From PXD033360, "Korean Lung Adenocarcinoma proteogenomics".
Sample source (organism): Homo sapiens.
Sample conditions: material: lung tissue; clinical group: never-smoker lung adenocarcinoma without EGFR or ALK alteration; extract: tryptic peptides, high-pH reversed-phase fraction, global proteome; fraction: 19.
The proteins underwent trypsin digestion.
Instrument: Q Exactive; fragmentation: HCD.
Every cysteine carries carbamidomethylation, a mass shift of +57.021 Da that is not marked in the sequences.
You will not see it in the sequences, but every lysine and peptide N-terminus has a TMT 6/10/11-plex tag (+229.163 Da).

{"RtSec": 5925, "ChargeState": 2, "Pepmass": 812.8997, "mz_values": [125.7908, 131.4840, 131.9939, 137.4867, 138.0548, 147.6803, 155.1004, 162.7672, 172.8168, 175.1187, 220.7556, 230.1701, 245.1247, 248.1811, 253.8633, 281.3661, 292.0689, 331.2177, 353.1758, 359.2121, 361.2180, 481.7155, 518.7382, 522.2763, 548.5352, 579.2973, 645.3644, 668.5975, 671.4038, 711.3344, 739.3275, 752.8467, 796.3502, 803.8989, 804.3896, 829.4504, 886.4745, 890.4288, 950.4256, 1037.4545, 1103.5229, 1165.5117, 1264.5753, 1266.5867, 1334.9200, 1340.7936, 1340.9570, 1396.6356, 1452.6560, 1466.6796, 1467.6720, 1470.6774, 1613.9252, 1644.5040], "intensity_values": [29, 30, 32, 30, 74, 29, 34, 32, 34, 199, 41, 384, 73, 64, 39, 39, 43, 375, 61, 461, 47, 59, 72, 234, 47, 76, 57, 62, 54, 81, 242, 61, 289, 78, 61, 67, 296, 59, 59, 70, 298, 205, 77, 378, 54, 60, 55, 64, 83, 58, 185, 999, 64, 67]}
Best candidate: EYGCGPSGQVVSR, firm, 99%
Precursor mass error: -1.8 ppm | Backbone bonds with an ion: 10 of 12 | From protein: Testis-specific Y-encoded-like protein 5 (TSPYL5, Q86VY4) | Location: 312-324 | Stretches of unproven order: P6-S7, V11-S12
Matched peaks: 175.1187 = y1 | 230.1701 = intact tag | 245.1247 = y2-NH3 | 331.2177 = a1 | 359.2121 = b1 | 361.2180 = y3 | 522.2763 = b2 | 579.2973 = b3 | 645.3644 = y6 | 711.3344 = a4 | 739.3275 = b4 | 796.3502 = b5 | 803.8989 = precursor-H2O(2+) | 804.3896 = precursor-NH3(2+) | 829.4504 = y8 | 886.4745 = y9 | 1037.4545 = b8 | 1103.5229 = y11 | 1165.5117 = b9 | 1264.5753 = b10 | 1266.5867 = y12